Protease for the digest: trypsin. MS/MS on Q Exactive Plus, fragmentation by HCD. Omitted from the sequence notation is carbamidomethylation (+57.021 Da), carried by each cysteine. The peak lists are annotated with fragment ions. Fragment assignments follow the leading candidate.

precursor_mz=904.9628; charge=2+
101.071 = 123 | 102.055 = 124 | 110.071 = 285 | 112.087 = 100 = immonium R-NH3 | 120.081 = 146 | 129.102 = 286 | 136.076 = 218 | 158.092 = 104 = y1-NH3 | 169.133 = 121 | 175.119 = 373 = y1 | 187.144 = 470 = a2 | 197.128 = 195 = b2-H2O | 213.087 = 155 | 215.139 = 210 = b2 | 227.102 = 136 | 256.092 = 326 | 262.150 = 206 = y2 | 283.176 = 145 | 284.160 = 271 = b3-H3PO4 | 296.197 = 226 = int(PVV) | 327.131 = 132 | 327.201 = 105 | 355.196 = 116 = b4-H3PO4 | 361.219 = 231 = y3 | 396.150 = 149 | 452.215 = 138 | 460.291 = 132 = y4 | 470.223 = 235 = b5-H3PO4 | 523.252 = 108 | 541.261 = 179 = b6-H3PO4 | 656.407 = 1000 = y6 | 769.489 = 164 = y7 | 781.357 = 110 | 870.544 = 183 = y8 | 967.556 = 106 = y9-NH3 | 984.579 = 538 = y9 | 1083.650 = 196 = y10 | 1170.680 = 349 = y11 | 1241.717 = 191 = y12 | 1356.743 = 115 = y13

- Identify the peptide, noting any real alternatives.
  TLS[+79.9663]ADASVNTLPVVVSR (prob. 98%)

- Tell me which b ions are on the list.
  b2.

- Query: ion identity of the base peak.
  At m/z 656.407 the ion is y6, which denotes the last 6 residues (PVVVSR), charge 1+.